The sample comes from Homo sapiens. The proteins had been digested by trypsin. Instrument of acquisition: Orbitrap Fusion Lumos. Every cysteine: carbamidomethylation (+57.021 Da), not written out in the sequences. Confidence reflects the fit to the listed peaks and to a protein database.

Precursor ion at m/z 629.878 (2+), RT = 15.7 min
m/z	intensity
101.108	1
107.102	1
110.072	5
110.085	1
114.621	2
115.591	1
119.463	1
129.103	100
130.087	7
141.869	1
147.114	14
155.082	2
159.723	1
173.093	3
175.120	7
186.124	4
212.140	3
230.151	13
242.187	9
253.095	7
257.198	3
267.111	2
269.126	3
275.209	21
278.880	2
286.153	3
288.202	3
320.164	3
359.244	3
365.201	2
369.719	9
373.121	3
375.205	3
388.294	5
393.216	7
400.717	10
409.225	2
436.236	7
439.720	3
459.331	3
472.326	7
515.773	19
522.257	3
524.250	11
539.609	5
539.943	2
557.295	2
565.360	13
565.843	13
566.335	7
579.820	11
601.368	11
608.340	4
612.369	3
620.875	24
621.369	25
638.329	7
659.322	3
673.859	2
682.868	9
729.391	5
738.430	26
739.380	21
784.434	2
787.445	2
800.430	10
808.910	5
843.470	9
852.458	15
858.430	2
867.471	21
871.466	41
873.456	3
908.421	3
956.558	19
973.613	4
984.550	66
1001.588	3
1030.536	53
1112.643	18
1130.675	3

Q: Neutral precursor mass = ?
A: 1257.741 Da, from (m/z − 1.00728) × 2.

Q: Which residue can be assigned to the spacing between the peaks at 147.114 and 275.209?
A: Subtraction gives 128.095, which matches the residue mass of lysine (K) (128.095).

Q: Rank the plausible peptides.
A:
1. ERSGVSLAALKK [99%]

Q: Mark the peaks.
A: 147.114 [y1], 275.209 [y2], 388.294 [y3], 459.331 [y4], 973.613 [y10], 565.360 [y11 2+], 286.153 [b2], 729.391 [b7], 365.201 [b7 2+], 800.430 [b8], 400.717 [b8 2+], 871.466 [b9], 436.236 [b9 2+], 984.550 [b10], 1112.643 [b11], 129.103 [y1-H2O], 130.087 [y1-NH3], 257.198 [y2-H2O], 269.126 [b2-NH3], 843.470 [a9], 956.558 [a10], 620.875 [p-H2O 2+], 621.369 [p-NH3 2+], 101.108 [K immonium]
Likely co-fragmented peptide: TKYEHELALR [z=2] - 175.120 [y1], 230.151 [b2], 288.202 [y2], 359.244 [y3], 393.216 [b3], 472.326 [y4], 522.257 [b4], 601.368 [y5], 659.322 [b5], 738.430 [y6], 867.471 [y7], 1030.536 [y8]